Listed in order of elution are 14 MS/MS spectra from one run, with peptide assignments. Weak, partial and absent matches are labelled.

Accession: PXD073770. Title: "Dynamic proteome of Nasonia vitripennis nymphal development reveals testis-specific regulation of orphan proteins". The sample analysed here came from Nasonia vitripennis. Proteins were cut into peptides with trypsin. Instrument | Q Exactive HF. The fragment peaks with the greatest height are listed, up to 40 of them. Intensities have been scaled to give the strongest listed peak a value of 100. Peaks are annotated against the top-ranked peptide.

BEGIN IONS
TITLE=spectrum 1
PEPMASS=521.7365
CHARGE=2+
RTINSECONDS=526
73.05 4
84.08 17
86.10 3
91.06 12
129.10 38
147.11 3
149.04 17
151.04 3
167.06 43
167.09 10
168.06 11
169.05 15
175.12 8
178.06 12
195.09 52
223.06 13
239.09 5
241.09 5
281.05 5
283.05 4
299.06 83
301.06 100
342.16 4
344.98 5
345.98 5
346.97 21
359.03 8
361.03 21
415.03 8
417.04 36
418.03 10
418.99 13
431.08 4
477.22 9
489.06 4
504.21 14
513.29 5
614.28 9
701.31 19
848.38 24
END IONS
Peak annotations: 175.12 (y1), 477.22 (y4), 614.28 (y5), 701.31 (y6), 848.38 (y7), 195.09 (b2), 342.16 (b3), 167.09 (a2)
Proposed peptides:
1. GHFSHGMNR (very strong, 99%)
Chemical formula: C43H63N17O12S
Calculated monoisotopic mass: 1041.4563 Da
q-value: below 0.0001

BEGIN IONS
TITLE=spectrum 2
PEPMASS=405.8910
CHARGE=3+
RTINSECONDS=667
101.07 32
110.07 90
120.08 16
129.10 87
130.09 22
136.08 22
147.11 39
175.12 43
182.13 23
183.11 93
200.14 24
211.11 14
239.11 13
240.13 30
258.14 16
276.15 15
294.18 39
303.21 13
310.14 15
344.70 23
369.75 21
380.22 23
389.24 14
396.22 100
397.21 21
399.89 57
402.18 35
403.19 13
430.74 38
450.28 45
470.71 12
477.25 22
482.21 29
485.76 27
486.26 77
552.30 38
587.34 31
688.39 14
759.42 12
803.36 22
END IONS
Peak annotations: 175.12 (y1), 303.21 (y2), 450.28 (y3), 587.34 (y4), 294.18 (y4^2), 688.39 (y5), 344.70 (y5^2), 759.42 (y6), 380.22 (y6^2), 430.74 (y7^2), 485.76 (y8-H2O^2), 486.26 (y8-NH3^2), 211.11 (b2-NH3), 101.07 (a1), 200.14 (a2), 399.89 (precursor-H2O^3), 239.11 (int. TH), 110.07 (immonium H), 120.08 (immonium F)
Proposed peptides:
1. QVQTATHFKR (very strong, 99%)
Chemical formula: C53H86N18O15
Calculated monoisotopic mass: 1214.6520 Da
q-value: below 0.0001
Protein match: vesicle-fusing ATPase (100118923, A0A7M7H6P5)
Residues: 352-361

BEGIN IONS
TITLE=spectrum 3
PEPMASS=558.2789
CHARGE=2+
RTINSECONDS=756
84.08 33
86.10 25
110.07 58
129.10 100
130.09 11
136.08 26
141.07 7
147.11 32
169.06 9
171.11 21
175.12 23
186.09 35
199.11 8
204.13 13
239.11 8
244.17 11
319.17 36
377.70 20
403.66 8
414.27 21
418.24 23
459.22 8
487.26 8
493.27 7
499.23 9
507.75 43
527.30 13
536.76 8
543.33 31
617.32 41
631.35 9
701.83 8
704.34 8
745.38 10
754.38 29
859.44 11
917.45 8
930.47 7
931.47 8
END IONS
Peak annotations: 175.12 (y1), 319.17 (y3), 418.24 (y4), 631.35 (y6), 745.38 (y7), 859.44 (y8), 930.47 (y9), 186.09 (b2), 169.06 (b2-NH3), 239.11 (b3-H2O), 931.47 (y9 13C)
Proposed peptides:
1. ANANNNVVGSR (very strong, 98%)
Chemical formula: C43H74N18O17
Calculated monoisotopic mass: 1114.5479 Da
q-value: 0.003
Probably mixed in: TPYHGVEQGK, 2+, precursor 558.28. Ions: 147.11 (y1), 199.11 (b2), 204.13 (y2), 499.23 (b4), 617.32 (y6), 754.38 (y7), 917.45 (y8)

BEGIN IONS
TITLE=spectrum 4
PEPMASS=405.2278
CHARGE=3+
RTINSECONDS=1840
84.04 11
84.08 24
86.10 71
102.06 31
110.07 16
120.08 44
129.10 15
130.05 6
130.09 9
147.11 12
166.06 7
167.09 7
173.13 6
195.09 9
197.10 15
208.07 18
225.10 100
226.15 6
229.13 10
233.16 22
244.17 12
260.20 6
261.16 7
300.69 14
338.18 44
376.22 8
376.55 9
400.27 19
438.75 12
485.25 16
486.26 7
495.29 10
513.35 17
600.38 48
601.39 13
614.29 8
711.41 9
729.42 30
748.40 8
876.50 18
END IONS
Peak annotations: 147.11 (y1), 244.17 (y2), 400.27 (y3), 513.35 (y4), 600.38 (y5), 300.69 (y5^2), 729.42 (y6), 876.50 (y7), 438.75 (y7^2), 495.29 (y8^2), 376.22 (y9^3), 225.10 (b2), 338.18 (b3), 485.25 (b4), 614.29 (b5), 129.10 (y1-H2O), 130.09 (y1-NH3), 226.15 (y2-H2O), 711.41 (y6-H2O), 197.10 (a2), 233.16 (int. IF-CO), 261.16 (int. IF), 84.04 (immonium E-H2O), 84.08 (immonium K-NH3), 86.10 (immonium L/I), 102.06 (immonium E), 110.07 (immonium H), 120.08 (immonium F), 376.55 (y9^3 13C)
Proposed peptides:
1. SHIFESLRPK (very strong, 99%)
Chemical formula: C55H88N16O15
Calculated monoisotopic mass: 1212.6615 Da
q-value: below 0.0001
Protein match: CUB domain-containing protein (100123346, A0A7M7G9Y2)
Residues: 35-44

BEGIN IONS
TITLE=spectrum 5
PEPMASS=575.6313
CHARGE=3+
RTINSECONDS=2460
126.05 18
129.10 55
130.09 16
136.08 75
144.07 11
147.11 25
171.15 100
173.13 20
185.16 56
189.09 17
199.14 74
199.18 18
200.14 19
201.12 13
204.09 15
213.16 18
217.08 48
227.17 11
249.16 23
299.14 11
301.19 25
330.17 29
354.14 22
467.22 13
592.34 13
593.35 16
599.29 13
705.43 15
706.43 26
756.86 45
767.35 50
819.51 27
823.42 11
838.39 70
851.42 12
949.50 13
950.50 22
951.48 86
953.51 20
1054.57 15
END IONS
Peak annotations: 147.11 (y1), 599.29 (y11^2), 756.86 (y14^2), 213.16 (b2), 129.10 (y1-H2O), 130.09 (y1-NH3), 330.17 (y3-NH3), 185.16 (a2)
Proposed peptides:
1. VISLDGDTKNSTFAEK (weak, 60%)

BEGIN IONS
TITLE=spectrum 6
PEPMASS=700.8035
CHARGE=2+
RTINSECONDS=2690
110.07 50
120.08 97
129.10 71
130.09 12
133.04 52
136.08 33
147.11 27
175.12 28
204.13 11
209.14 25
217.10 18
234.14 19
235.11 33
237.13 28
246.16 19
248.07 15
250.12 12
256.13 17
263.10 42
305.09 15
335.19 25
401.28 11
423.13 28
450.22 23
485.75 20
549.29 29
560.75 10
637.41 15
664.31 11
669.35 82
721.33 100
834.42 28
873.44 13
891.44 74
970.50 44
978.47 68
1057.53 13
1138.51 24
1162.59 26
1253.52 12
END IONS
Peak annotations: 147.11 (y1), 234.14 (y2), 335.19 (y3), 450.22 (y4), 549.29 (y5), 664.31 (y6), 721.33 (y7), 834.42 (y8), 891.44 (y9), 978.47 (y10), 1138.51 (y11), 1253.52 (y12), 263.10 (b2), 423.13 (b3), 129.10 (y1-H2O), 130.09 (y1-NH3), 873.44 (y9-H2O), 560.75 (y11-H2O^2), 235.11 (a2), 248.07 (int. C[+57.0215]S), 305.09 (int. C[+57.0215]SG), 120.08 (immonium F), 133.04 (immonium C(cam))
Proposed peptides:
1. FDC[+57.0215]SGLGDVDTSK (very strong, 99%)
Chemical formula: C57H89N15O24S
Calculated monoisotopic mass: 1399.5926 Da
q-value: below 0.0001
Protein match: Tripeptidyl-peptidase 2 (100122357, A0A7M7IQV3)
Residues: 68-80

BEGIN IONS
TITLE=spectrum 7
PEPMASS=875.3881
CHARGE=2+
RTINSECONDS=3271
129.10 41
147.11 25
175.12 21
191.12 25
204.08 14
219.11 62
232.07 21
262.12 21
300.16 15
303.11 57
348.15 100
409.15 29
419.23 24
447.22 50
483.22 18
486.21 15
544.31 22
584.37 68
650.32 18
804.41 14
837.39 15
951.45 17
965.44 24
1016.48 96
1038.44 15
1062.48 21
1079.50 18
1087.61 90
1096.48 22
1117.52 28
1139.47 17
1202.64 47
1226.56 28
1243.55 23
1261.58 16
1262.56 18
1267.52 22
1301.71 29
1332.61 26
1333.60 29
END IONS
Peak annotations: 175.12 (y1), 804.41 (y7), 1016.48 (y9), 1117.52 (y10), 486.21 (b4-H2O)
Proposed peptides:
1. ELNM[+15.9949]ETPDVADIC[+57.0215]AR (strong, 90%)
Chemical formula: C70H116N20O28S2
Calculated monoisotopic mass: 1748.7709 Da
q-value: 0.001
Probably mixed in: GHLDNISNNMFIGATNSENGEM[+15.9949]NK, 3+, precursor 875.05. Ions: 147.11 (y1), 965.44 (b9), 1096.48 (b10), 1243.55 (b11), 1267.52 (y12)

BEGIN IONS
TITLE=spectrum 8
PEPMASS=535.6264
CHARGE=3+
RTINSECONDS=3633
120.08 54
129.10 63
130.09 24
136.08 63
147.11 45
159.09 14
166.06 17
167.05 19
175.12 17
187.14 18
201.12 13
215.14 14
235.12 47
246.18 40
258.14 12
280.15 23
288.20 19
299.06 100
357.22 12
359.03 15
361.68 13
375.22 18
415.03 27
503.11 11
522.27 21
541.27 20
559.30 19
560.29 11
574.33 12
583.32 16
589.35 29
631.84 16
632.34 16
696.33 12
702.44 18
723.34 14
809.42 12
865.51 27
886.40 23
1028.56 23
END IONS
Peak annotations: 147.11 (y1), 246.18 (y2), 375.22 (y3), 589.35 (y5), 702.44 (y6), 865.51 (y7), 1028.56 (y8), 583.32 (y9^2), 631.84 (y10^2), 559.30 (b9^2), 129.10 (y1-H2O), 130.09 (y1-NH3), 357.22 (y3-H2O), 560.29 (b5-NH3), 280.15 (b5-H2O^2), 723.34 (b6-NH3), 361.68 (b6-H2O^2), 886.40 (b7-NH3), 187.14 (int. TI-CO), 215.14 (int. TI), 235.12 (int. PH), 136.08 (immonium Y), 632.34 (y10^2 13C)
Proposed peptides:
1. QTIPHYYLTIEVK (very strong, 99%)
Chemical formula: C76H117N17O21
Calculated monoisotopic mass: 1603.8610 Da
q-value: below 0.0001
Protein match: Tyr recombinase domain-containing protein (100122952, A0A7M7HH37)
Residues: 397-409

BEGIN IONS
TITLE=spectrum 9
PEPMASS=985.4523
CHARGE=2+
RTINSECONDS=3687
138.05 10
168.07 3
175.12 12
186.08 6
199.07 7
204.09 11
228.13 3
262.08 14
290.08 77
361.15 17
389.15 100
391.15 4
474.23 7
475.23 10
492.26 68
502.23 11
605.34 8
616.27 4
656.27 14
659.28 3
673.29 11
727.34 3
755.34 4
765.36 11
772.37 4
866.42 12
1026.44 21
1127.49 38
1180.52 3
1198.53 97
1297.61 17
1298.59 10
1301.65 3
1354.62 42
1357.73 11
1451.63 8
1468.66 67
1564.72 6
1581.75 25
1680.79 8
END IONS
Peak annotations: 175.12 (y1), 492.26 (y4), 605.34 (y5), 765.36 (y6), 866.42 (y7), 1026.44 (y8), 1127.49 (y9), 1198.53 (y10), 1297.61 (y11), 1354.62 (y12), 1468.66 (y13), 1581.75 (y14), 1680.79 (y15), 290.08 (b2), 389.15 (b3), 502.23 (b4), 616.27 (b5), 673.29 (b6), 772.37 (b7), 475.23 (y4-NH3), 1180.52 (y10-H2O), 1451.63 (y13-NH3), 1564.72 (y14-NH3), 656.27 (b6-NH3), 755.34 (b7-NH3), 262.08 (a2), 361.15 (a3), 474.23 (a4), 228.13 (int. IN)
Proposed peptides:
1. C[+57.0215]EVINGVATC[+57.0215]TC[+57.0215]LPGYR (very strong, 99%)
Chemical formula: C81H132N24O27S3
Calculated monoisotopic mass: 1968.8856 Da
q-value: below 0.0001

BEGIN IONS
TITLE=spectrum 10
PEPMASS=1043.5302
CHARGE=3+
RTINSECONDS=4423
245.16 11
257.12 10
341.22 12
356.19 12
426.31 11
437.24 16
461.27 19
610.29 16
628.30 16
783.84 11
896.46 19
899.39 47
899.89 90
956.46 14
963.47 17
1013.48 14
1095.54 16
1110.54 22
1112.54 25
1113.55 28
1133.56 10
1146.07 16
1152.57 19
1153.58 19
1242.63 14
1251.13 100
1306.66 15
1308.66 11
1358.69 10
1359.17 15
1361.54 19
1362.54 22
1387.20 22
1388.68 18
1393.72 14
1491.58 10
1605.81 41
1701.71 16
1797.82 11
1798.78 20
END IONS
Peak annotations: 461.27 (y4), 963.47 (y10), 1110.54 (y11), 1393.72 (y14), 1605.81 (y16), 1095.54 (y21^2), 1146.07 (y22^2), 1251.13 (y24^2), 1358.69 (y26^2), 1387.20 (y27^2), 356.19 (b4), 628.30 (b7), 1242.63 (y24-NH3^2), 1306.66 (y25-NH3^2), 610.29 (b7-H2O), 1153.58 (b23-H2O^2), 257.12 (int. AGQ)
Proposed peptides:
1. VAGQGSQPLTTAQFHPDGLIFGTGTADSQVK (strong, 90%)
Chemical formula: C137H214N38O46
Calculated monoisotopic mass: 3127.5574 Da
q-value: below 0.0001
Protein match: Pre-mRNA-processing factor 19 (A0A7M7Q106)
Residues: 343-373

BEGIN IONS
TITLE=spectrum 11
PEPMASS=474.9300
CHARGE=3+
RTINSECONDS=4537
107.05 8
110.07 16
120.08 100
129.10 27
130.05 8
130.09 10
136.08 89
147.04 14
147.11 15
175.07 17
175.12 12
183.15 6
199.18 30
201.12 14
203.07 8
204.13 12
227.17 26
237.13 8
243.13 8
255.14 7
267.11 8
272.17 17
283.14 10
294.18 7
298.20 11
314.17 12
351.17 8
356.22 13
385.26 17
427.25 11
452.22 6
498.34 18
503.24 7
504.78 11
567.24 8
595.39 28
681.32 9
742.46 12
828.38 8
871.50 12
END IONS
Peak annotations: 175.12 (y1), 272.17 (y2), 385.26 (y3), 498.34 (y4), 595.39 (y5), 298.20 (y5^2), 742.46 (y6), 871.50 (y7), 504.78 (y8^2), 203.07 (b2), 681.32 (b6), 828.38 (b7), 255.14 (y2-NH3), 427.25 (y7-H2O^2), 175.07 (a2), 199.18 (int. LL-CO), 201.12 (int. SI), 227.17 (int. LL), 237.13 (int. VH), 267.11 (int. HE), 110.07 (immonium H), 120.08 (immonium F)
Proposed peptides:
1. DSIVHEFPLLPR (very strong, 99%)
Chemical formula: C66H103N17O18
Calculated monoisotopic mass: 1421.7667 Da
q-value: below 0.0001

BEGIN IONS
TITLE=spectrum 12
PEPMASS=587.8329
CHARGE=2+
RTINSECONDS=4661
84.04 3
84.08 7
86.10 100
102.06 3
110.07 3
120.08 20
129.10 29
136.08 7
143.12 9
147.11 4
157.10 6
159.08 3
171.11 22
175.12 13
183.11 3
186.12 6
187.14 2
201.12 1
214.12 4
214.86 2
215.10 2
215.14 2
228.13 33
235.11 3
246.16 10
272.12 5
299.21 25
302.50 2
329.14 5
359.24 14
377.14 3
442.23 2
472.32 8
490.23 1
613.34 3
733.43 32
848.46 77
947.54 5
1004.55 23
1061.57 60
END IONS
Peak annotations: 175.12 (y1), 246.16 (y2), 359.24 (y3), 472.32 (y4), 733.43 (y6), 848.46 (y7), 1004.55 (y9), 1061.57 (y10), 171.11 (b2), 228.13 (b3), 442.23 (b5), 143.12 (a2), 129.10 (int. GV-CO), 157.10 (int. GV), 214.12 (int. GGV), 215.10 (int. VD), 272.12 (int. GVD), 329.14 (int. GGVD), 377.14 (int. DFN), 490.23 (int. DFNI), 86.10 (immonium L/I), 120.08 (immonium F)
Proposed peptides:
1. IGGVDFNILAR (very strong, 99%)
Chemical formula: C53H87N15O15
Calculated monoisotopic mass: 1173.6506 Da
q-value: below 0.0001

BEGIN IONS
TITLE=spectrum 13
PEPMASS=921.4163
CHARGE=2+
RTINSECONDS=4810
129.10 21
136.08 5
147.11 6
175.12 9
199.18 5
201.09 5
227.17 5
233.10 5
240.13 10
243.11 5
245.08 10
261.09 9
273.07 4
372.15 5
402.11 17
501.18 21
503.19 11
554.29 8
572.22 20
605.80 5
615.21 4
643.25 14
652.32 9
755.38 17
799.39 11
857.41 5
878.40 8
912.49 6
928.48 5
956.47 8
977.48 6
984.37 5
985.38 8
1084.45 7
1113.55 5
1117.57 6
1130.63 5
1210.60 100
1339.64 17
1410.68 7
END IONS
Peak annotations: 175.12 (y1), 652.32 (y5), 799.39 (y6), 1113.55 (y9), 1210.60 (y10), 605.80 (y10^2), 1339.64 (y11), 1410.68 (y12), 261.09 (b2), 503.19 (b5), 615.21 (b6-NH3), 233.10 (a2), 201.09 (int. AE), 243.11 (int. GNA), 372.15 (int. EGNA)
Proposed peptides:
1. MEGNAEPSNLFC[+57.0215]FAVR (very strong, 99%)
Chemical formula: C79H120N22O25S2
Calculated monoisotopic mass: 1840.8236 Da
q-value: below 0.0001
Protein match: Clathrin heavy chain (100114717, A0A7M7LK07)
Residues: 206-221

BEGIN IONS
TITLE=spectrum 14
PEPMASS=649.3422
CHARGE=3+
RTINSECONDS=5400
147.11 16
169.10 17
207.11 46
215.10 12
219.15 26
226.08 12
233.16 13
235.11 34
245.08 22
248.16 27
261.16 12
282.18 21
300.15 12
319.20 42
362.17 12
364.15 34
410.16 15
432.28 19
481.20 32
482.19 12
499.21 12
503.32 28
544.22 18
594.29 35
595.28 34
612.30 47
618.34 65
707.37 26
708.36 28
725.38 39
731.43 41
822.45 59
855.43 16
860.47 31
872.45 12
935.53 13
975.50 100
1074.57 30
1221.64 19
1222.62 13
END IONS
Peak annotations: 147.11 (y1), 248.16 (y2), 319.20 (y3), 432.28 (y4), 503.32 (y5), 618.34 (y6), 731.43 (y7), 860.47 (y8), 975.50 (y9), 1074.57 (y10), 1221.64 (y11), 499.21 (b5), 612.30 (b6), 725.38 (b7), 872.45 (b8), 226.08 (b2-H2O), 410.16 (b4-H2O), 481.20 (b5-H2O), 594.29 (b6-H2O), 707.37 (b7-H2O), 708.36 (b7-NH3), 855.43 (b8-NH3), 169.10 (int. PA), 215.10 (int. VD), 233.16 (int. IF-CO), 245.08 (int. DE), 261.16 (int. IF), 282.18 (int. PAI), 300.15 (int. IDA), 362.17 (int. FVD)
Proposed peptides:
1. ENSPAIIFVDEIDAIATK (very strong, 99%)
Chemical formula: C87H140N20O30
Calculated monoisotopic mass: 1945.0044 Da
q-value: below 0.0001
Protein match: 26S proteasome regulatory subunit 6B (100115297, A0A7M7G292)
Residues: 253-270